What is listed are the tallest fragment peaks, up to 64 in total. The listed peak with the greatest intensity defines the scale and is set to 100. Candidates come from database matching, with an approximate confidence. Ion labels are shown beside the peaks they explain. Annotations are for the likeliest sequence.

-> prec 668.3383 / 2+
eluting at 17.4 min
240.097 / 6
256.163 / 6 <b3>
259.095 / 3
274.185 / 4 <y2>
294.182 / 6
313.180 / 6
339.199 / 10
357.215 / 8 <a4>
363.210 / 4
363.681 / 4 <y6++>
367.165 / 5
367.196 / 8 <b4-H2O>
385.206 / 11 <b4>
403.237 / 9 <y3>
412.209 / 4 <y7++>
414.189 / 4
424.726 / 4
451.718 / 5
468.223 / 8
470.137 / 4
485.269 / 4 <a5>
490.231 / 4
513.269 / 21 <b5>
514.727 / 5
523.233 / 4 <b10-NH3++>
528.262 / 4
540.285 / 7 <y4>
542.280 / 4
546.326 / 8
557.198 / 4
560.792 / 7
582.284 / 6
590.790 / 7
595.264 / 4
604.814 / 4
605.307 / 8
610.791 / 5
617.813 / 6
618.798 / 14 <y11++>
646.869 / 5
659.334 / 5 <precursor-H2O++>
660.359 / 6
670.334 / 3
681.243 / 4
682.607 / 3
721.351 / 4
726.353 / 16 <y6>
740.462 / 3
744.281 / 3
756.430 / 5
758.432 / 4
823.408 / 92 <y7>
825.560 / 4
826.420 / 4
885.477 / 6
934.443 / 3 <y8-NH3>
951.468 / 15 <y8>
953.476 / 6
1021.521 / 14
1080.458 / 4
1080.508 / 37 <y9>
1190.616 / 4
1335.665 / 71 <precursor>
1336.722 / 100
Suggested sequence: VGVEQPGEHEVR
Est. probability: 99%
Modifications: none
Molecular formula: C56H90N18O20
Monoisotopic mass: 1334.6579 Da
Explained intensity: 52%
Source protein: Conserved hypothetical membrane protein (CCNA_03846, A0A0H3CG67)
Position in protein: 106-117
Protein's organism: Caulobacter vibrioides
Measured neutral mass: 1334.662 Da
Residues the ladder does not order: G2-V3, G7-E8, V11-R12

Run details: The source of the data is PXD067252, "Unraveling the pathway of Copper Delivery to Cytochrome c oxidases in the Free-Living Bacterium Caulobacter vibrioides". The sample was obtained from Caulobacter vibrioides NA1000. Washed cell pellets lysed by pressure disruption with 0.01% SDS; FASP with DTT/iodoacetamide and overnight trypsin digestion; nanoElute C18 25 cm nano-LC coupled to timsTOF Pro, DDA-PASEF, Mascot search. Conditions of this sample: strain: NA1000; material: whole cells. Digested with trypsin. The instrument in this experiment was timsTOF Pro.